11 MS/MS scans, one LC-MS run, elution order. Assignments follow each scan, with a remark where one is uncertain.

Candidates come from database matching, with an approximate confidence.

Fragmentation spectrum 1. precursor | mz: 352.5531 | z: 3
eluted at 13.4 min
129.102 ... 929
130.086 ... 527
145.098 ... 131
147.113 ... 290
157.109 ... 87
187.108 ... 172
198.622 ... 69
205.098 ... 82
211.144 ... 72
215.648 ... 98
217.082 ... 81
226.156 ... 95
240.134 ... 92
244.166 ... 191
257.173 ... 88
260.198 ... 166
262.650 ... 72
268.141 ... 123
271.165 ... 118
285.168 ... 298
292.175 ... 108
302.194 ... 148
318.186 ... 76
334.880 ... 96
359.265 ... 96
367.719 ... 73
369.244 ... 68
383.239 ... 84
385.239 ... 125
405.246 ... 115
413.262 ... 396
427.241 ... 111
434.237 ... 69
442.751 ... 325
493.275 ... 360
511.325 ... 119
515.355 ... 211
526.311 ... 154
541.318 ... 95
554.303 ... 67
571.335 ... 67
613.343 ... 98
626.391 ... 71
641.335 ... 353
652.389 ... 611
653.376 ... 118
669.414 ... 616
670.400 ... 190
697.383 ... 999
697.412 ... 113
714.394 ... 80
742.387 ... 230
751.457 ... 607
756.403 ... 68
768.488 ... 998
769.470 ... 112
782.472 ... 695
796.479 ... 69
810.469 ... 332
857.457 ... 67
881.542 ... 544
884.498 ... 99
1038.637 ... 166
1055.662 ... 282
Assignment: RVNGRNIVK (good, 90%)
Monoisotopic mass: 1054.6360 Da | Measured neutral mass: 1054.637 Da
Assignments:
129.102 ... 929 y1-18
130.086 ... 527 y1-17
145.098 ... 131 none
147.113 ... 290 y1
157.109 ... 87 none
187.108 ... 172 none
198.622 ... 69 none
205.098 ... 82 none
211.144 ... 72 none
215.648 ... 98 none
217.082 ... 81 none
226.156 ... 95 none
240.134 ... 92 none
244.166 ... 191 none
257.173 ... 88 none
260.198 ... 166 none
262.650 ... 72 none
268.141 ... 123 none
271.165 ... 118 none
285.168 ... 298 none
292.175 ... 108 b5(2+)
302.194 ... 148 none
318.186 ... 76 none
334.880 ... 96 none
359.265 ... 96 y3
367.719 ... 73 none
369.244 ... 68 none
383.239 ... 84 none
385.239 ... 125 none
405.246 ... 115 none
413.262 ... 396 none
427.241 ... 111 b4
434.237 ... 69 none
442.751 ... 325 none
493.275 ... 360 none
511.325 ... 119 none
515.355 ... 211 none
526.311 ... 154 none
541.318 ... 95 none
554.303 ... 67 none
571.335 ... 67 none
613.343 ... 98 none
626.391 ... 71 none
641.335 ... 353 none
652.389 ... 611 none
653.376 ... 118 none
669.414 ... 616 none
670.400 ... 190 none
697.383 ... 999 b6
697.412 ... 113 none
714.394 ... 80 none
742.387 ... 230 none
751.457 ... 607 none
756.403 ... 68 none
768.488 ... 998 none
769.470 ... 112 none
782.472 ... 695 a7
796.479 ... 69 none
810.469 ... 332 b7
857.457 ... 67 none
881.542 ... 544 none
884.498 ... 99 none
1038.637 ... 166 none
1055.662 ... 282 none

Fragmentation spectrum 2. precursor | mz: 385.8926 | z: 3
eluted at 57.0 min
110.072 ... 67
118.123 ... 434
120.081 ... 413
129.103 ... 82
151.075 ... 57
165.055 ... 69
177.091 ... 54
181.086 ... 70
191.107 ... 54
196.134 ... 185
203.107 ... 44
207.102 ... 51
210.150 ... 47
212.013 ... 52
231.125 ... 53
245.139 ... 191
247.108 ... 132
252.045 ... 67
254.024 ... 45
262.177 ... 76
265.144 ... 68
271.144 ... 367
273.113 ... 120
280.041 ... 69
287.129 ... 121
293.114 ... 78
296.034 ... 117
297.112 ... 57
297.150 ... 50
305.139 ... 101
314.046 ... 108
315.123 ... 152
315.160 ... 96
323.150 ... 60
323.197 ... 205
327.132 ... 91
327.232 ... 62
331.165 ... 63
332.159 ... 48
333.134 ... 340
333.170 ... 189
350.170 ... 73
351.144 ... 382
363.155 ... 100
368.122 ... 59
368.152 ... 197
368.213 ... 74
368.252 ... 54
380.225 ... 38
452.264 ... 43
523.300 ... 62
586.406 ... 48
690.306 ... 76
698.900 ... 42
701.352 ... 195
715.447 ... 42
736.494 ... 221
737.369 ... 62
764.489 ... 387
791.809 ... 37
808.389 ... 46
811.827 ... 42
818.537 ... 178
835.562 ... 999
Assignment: none found
Measured neutral mass: 1154.656 Da

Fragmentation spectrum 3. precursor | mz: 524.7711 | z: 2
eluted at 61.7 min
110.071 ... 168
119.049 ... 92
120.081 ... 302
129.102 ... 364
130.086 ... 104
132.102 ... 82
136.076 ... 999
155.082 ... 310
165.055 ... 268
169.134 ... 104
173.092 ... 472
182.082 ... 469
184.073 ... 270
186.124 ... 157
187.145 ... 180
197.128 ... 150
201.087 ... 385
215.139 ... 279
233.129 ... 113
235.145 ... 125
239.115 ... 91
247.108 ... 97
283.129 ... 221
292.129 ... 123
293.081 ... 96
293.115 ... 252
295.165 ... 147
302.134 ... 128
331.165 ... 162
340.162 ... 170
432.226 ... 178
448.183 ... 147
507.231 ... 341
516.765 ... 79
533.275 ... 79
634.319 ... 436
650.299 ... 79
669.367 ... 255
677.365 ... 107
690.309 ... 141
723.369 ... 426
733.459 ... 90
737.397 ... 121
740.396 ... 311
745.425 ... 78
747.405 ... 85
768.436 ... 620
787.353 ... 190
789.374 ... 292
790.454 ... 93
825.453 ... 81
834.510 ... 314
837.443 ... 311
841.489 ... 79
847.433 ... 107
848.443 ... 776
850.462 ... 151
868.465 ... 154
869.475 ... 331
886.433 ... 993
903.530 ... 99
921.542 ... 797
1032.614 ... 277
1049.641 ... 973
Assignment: AETITTHYL (firm, 99%)
Monoisotopic mass: 1047.5237 Da | Measured neutral mass: 1047.528 Da
Assignments:
110.071 ... 168 imm H
119.049 ... 92 none
120.081 ... 302 none
129.102 ... 364 none
130.086 ... 104 none
132.102 ... 82 y1
136.076 ... 999 imm Y
155.082 ... 310 none
165.055 ... 268 none
169.134 ... 104 none
173.092 ... 472 a2
182.082 ... 469 none
184.073 ... 270 none
186.124 ... 157 none
187.145 ... 180 none
197.128 ... 150 none
201.087 ... 385 b2
215.139 ... 279 none
233.129 ... 113 none
235.145 ... 125 none
239.115 ... 91 none
247.108 ... 97 none
283.129 ... 221 none
292.129 ... 123 none
293.081 ... 96 none
293.115 ... 252 none
295.165 ... 147 y2
302.134 ... 128 b3
331.165 ... 162 none
340.162 ... 170 TTH internal
432.226 ... 178 y3
448.183 ... 147 none
507.231 ... 341 none
516.765 ... 79 none
533.275 ... 79 y4
634.319 ... 436 y5
650.299 ... 79 none
669.367 ... 255 none
677.365 ... 107 none
690.309 ... 141 none
723.369 ... 426 none
733.459 ... 90 none
737.397 ... 121 none
740.396 ... 311 none
745.425 ... 78 none
747.405 ... 85 y6
768.436 ... 620 none
787.353 ... 190 none
789.374 ... 292 none
790.454 ... 93 none
825.453 ... 81 none
834.510 ... 314 none
837.443 ... 311 none
841.489 ... 79 none
847.433 ... 107 none
848.443 ... 776 y7
850.462 ... 151 none
868.465 ... 154 none
869.475 ... 331 none
886.433 ... 993 none
903.530 ... 99 none
921.542 ... 797 none
1032.614 ... 277 none
1049.641 ... 973 none

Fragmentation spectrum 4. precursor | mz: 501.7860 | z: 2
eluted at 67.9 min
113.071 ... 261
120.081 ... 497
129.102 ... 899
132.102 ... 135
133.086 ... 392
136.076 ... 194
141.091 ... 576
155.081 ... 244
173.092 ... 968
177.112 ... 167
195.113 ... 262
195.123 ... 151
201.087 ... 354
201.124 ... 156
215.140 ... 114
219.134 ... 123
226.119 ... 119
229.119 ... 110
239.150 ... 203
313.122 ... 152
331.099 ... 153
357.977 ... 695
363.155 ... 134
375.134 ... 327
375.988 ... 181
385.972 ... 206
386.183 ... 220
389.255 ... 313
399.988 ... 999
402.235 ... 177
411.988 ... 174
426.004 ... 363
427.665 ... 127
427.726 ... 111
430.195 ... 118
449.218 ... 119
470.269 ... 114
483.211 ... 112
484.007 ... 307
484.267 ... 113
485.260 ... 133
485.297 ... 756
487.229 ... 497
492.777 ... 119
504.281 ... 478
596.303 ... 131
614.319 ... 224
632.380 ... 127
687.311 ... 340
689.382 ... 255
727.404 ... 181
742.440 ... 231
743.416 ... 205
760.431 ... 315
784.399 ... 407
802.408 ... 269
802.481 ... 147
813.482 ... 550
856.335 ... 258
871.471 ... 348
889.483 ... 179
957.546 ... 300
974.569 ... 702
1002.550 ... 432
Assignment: KFLPDAQAL (tentative, 45%)
Measured neutral mass: 1001.557 Da
Assignments:
113.071 ... 261 none
120.081 ... 497 imm F
129.102 ... 899 none
132.102 ... 135 y1
133.086 ... 392 none
136.076 ... 194 none
141.091 ... 576 none
155.081 ... 244 none
173.092 ... 968 none
177.112 ... 167 none
195.113 ... 262 none
195.123 ... 151 none
201.087 ... 354 none
201.124 ... 156 none
215.140 ... 114 none
219.134 ... 123 none
226.119 ... 119 none
229.119 ... 110 none
239.150 ... 203 none
313.122 ... 152 none
331.099 ... 153 none
357.977 ... 695 none
363.155 ... 134 none
375.134 ... 327 none
375.988 ... 181 none
385.972 ... 206 none
386.183 ... 220 none
389.255 ... 313 b3
399.988 ... 999 none
402.235 ... 177 y4
411.988 ... 174 none
426.004 ... 363 none
427.665 ... 127 none
427.726 ... 111 b8-17(2+)
430.195 ... 118 none
449.218 ... 119 none
470.269 ... 114 none
483.211 ... 112 none
484.007 ... 307 none
484.267 ... 113 none
485.260 ... 133 none
485.297 ... 756 none
487.229 ... 497 none
492.777 ... 119 precursor-18(2+)
504.281 ... 478 none
596.303 ... 131 y6-18
614.319 ... 224 y6
632.380 ... 127 none
687.311 ... 340 none
689.382 ... 255 none
727.404 ... 181 y7
742.440 ... 231 none
743.416 ... 205 none
760.431 ... 315 none
784.399 ... 407 none
802.408 ... 269 none
802.481 ... 147 none
813.482 ... 550 none
856.335 ... 258 none
871.471 ... 348 b8
889.483 ... 179 none
957.546 ... 300 none
974.569 ... 702 none
1002.550 ... 432 none

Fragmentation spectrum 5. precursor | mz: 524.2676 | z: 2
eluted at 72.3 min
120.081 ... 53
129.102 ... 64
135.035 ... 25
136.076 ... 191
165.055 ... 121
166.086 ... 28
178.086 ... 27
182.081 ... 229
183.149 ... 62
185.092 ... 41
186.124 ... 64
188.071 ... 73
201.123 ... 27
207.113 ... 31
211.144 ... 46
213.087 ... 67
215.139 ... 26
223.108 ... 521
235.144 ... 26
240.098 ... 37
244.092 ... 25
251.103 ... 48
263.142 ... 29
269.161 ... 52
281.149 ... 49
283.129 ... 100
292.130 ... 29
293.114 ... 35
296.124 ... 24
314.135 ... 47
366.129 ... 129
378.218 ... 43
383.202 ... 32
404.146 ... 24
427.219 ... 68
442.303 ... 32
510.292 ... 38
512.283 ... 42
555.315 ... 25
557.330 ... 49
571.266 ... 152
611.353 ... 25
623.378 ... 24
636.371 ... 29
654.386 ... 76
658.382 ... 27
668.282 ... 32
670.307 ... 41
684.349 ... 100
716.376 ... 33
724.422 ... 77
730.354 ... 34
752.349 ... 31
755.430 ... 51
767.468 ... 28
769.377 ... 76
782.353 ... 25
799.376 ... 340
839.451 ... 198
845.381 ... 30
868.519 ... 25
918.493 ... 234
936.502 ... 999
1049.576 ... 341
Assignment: no peptide assigned
Measured neutral mass: 1046.521 Da
Seems to contain ions of: SYDLGMNHL, 2+, precursor 525.24. Ions: b2 251.103, y2 269.161, b3 366.129, y3 383.202, y5 571.266, y6 684.349, y7 799.376

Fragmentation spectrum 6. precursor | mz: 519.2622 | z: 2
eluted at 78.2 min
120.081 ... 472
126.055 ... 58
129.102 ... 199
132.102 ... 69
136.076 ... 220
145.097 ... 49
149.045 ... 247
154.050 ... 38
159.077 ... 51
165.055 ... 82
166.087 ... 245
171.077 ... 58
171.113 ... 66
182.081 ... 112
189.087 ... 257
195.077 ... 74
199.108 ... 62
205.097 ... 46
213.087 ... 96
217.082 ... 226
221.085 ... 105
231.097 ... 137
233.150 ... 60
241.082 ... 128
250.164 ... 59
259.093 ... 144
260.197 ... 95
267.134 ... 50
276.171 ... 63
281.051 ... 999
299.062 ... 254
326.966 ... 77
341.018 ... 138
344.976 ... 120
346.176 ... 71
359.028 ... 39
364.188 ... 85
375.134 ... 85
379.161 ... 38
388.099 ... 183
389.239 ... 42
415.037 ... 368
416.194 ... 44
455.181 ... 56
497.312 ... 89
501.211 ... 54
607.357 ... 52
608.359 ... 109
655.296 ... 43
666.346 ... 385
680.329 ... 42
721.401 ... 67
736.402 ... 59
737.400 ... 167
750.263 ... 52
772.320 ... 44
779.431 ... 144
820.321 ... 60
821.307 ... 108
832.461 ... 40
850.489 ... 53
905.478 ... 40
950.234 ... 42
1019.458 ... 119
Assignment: EEIGSDFKI (fair, 80%)
Measured neutral mass: 1036.510 Da
Assignments:
120.081 ... 472 imm F
126.055 ... 58 none
129.102 ... 199 none
132.102 ... 69 y1
136.076 ... 220 none
145.097 ... 49 none
149.045 ... 247 none
154.050 ... 38 none
159.077 ... 51 none
165.055 ... 82 none
166.087 ... 245 none
171.077 ... 58 none
171.113 ... 66 none
182.081 ... 112 none
189.087 ... 257 none
195.077 ... 74 none
199.108 ... 62 none
205.097 ... 46 none
213.087 ... 96 none
217.082 ... 226 none
221.085 ... 105 none
231.097 ... 137 a2
233.150 ... 60 none
241.082 ... 128 b2-18
250.164 ... 59 none
259.093 ... 144 b2
260.197 ... 95 y2
267.134 ... 50 none
276.171 ... 63 none
281.051 ... 999 none
299.062 ... 254 none
326.966 ... 77 none
341.018 ... 138 none
344.976 ... 120 none
346.176 ... 71 none
359.028 ... 39 none
364.188 ... 85 none
375.134 ... 85 none
379.161 ... 38 none
388.099 ... 183 none
389.239 ... 42 none
415.037 ... 368 none
416.194 ... 44 none
455.181 ... 56 none
497.312 ... 89 none
501.211 ... 54 none
607.357 ... 52 none
608.359 ... 109 none
655.296 ... 43 none
666.346 ... 385 y6
680.329 ... 42 none
721.401 ... 67 none
736.402 ... 59 none
737.400 ... 167 none
750.263 ... 52 none
772.320 ... 44 none
779.431 ... 144 y7
820.321 ... 60 none
821.307 ... 108 none
832.461 ... 40 none
850.489 ... 53 none
905.478 ... 40 none
950.234 ... 42 none
1019.458 ... 119 none

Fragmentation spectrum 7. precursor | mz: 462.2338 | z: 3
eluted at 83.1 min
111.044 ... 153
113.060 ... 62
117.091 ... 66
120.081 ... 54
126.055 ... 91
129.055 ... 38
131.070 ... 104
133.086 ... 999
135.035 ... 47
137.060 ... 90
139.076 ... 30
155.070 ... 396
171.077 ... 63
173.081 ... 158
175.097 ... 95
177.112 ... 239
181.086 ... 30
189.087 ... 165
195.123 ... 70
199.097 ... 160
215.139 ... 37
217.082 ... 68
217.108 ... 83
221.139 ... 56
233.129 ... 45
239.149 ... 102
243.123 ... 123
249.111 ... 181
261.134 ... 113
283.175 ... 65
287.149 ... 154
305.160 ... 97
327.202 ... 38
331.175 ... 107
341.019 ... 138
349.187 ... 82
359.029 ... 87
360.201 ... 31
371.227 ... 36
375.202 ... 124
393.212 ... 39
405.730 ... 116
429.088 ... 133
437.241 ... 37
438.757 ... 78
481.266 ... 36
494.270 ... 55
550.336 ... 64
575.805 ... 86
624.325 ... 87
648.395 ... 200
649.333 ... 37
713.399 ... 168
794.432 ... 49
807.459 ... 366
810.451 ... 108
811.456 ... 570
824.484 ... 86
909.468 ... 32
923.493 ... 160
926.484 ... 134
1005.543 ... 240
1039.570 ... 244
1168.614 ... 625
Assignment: SEELDGLFRRY (firm, 98%)
Monoisotopic mass: 1383.6783 Da | Measured neutral mass: 1383.680 Da
Assignments:
111.044 ... 153 none
113.060 ... 62 none
117.091 ... 66 none
120.081 ... 54 imm F
126.055 ... 91 none
129.055 ... 38 none
131.070 ... 104 none
133.086 ... 999 none
135.035 ... 47 none
137.060 ... 90 none
139.076 ... 30 none
155.070 ... 396 none
171.077 ... 63 none
173.081 ... 158 none
175.097 ... 95 none
177.112 ... 239 none
181.086 ... 30 none
189.087 ... 165 a2
195.123 ... 70 none
199.097 ... 160 none
215.139 ... 37 none
217.082 ... 68 b2
217.108 ... 83 none
221.139 ... 56 none
233.129 ... 45 none
239.149 ... 102 none
243.123 ... 123 none
249.111 ... 181 none
261.134 ... 113 none
283.175 ... 65 none
287.149 ... 154 none
305.160 ... 97 none
327.202 ... 38 none
331.175 ... 107 none
341.019 ... 138 none
349.187 ... 82 none
359.029 ... 87 none
360.201 ... 31 none
371.227 ... 36 none
375.202 ... 124 none
393.212 ... 39 none
405.730 ... 116 none
429.088 ... 133 none
437.241 ... 37 none
438.757 ... 78 none
481.266 ... 36 none
494.270 ... 55 none
550.336 ... 64 none
575.805 ... 86 y9-18(2+)
624.325 ... 87 y4-17
648.395 ... 200 none
649.333 ... 37 y10(2+)
713.399 ... 168 none
794.432 ... 49 y6-17
807.459 ... 366 none
810.451 ... 108 none
811.456 ... 570 y6
824.484 ... 86 none
909.468 ... 32 none
923.493 ... 160 none
926.484 ... 134 y7
1005.543 ... 240 none
1039.570 ... 244 y8
1168.614 ... 625 y9

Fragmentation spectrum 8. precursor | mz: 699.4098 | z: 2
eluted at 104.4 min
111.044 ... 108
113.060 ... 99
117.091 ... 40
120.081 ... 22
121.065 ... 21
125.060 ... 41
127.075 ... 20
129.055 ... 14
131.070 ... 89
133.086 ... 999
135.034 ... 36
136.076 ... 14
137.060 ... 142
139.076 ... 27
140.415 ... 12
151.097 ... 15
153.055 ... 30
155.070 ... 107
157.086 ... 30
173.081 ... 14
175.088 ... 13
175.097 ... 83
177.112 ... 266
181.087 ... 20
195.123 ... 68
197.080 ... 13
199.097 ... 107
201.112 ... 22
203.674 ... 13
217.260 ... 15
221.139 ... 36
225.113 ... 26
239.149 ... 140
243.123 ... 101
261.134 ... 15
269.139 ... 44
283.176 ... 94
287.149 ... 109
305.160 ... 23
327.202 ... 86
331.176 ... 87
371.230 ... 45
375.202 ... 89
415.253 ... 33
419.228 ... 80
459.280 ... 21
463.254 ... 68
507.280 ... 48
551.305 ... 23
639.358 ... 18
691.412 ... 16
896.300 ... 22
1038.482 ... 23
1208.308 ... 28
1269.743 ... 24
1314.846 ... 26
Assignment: no peptide assigned
Measured neutral mass: 1396.805 Da

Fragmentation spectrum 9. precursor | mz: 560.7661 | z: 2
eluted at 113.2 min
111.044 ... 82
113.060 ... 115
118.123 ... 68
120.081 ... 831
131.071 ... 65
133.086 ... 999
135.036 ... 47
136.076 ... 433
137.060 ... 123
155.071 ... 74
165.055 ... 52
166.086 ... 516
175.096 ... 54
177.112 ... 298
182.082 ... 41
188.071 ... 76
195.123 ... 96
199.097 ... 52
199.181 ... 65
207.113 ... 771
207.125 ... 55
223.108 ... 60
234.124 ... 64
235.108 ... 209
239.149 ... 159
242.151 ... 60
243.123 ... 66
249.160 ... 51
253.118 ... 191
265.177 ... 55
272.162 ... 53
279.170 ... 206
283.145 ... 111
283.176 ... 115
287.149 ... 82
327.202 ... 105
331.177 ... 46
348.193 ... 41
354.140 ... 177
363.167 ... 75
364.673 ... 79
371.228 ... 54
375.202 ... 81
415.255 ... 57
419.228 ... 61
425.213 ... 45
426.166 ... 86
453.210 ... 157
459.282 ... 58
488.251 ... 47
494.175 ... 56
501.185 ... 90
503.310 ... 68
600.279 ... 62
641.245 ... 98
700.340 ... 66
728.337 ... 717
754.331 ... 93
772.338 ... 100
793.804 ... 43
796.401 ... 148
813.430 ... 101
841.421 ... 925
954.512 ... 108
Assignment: no peptide assigned
Measured neutral mass: 1119.518 Da
Seems to contain ions of: SEHVFQILF, 2+, precursor 560.30. Ions: y1 166.086, y2 279.170, b3 354.140, b4 453.210, b5 600.279, b6 728.337, b7 841.421

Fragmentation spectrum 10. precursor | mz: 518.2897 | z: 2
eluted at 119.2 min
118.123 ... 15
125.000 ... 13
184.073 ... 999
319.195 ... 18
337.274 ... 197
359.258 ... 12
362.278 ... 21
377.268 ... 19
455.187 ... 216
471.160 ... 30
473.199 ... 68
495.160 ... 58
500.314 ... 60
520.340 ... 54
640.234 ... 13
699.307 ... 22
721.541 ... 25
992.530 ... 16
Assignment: no reliable match
Measured neutral mass: 1034.565 Da

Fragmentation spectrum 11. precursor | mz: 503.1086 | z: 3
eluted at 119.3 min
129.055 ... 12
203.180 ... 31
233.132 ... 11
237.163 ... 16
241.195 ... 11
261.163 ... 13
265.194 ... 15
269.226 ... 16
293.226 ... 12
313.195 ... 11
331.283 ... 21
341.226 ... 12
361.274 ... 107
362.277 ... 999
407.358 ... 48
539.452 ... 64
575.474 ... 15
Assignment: unknown
Measured neutral mass: 1506.304 Da

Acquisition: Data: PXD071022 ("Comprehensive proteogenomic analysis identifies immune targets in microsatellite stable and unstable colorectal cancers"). The specimen is from Homo sapiens. Recorded for this sample: material: primary tumor tissue (sigmoid colon); clinical group: colon adenocarcinoma; extract: HLA class I peptides (W6/32 immunoprecipitation). The peptides were measured without protease digestion. Acquired on Orbitrap Ascend.